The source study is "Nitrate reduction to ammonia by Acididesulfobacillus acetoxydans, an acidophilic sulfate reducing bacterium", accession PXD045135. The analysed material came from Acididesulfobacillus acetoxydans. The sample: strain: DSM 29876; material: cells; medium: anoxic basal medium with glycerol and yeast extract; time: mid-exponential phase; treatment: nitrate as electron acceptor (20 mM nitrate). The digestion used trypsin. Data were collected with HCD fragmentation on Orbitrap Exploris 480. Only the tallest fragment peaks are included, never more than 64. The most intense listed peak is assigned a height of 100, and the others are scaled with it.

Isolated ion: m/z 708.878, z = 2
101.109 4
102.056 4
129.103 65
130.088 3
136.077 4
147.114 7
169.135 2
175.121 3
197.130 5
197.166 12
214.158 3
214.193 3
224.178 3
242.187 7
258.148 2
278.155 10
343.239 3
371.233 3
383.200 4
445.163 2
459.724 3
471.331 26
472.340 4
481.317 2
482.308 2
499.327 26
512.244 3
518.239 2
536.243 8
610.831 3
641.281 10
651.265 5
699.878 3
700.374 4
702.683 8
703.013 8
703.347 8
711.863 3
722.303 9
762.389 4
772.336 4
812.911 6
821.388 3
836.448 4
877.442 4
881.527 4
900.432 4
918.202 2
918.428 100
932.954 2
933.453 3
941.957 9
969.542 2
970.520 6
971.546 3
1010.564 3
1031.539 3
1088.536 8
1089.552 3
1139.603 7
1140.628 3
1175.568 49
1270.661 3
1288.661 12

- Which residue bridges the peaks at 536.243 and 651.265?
  Measured gap 115.022 versus residue mass 115.027: a match to aspartate (D).

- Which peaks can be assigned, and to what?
  a1 (101.109), immonium E (102.056), y1-H2O (129.103), y1-NH3 (130.088), y1 (147.114), int(PV-CO) (169.135), int(PV) (197.130), a2 (214.193), b2-H2O (224.178), b2 (242.187), int(ISG) (258.148), y2 (278.155), int(ISGI) (371.233), a5 (471.331), b5-H2O (481.317), b5 (499.327), y4 (536.243), int(PVADEE) (641.281), y5 (651.265), p-H2O(2+) (699.878), p-H2O(2+)+i (700.374), y6 (722.303), y8 (918.428), b10 (1010.564), y10 (1088.536), b11 (1139.603), y11 (1175.568), y12 (1288.661)

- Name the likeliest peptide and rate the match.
  KISGIPVADEEMK
Estimated confidence: 0.99
Competing matches: none close

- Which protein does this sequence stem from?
  CBS domain (DEACI_0209, A0A8S0W586), residues 31 to 43.

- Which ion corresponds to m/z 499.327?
  The ion b5 accounts for m/z 499.327: the first 5 residues (KISGI), charge 1+.

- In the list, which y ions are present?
  y1, y2, y4, y5, y6, y8, y10, y11 and y12.

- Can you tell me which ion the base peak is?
  You are looking at y8 at m/z 918.428, which corresponds to the last 8 residues (PVADEEMK), charge 1+.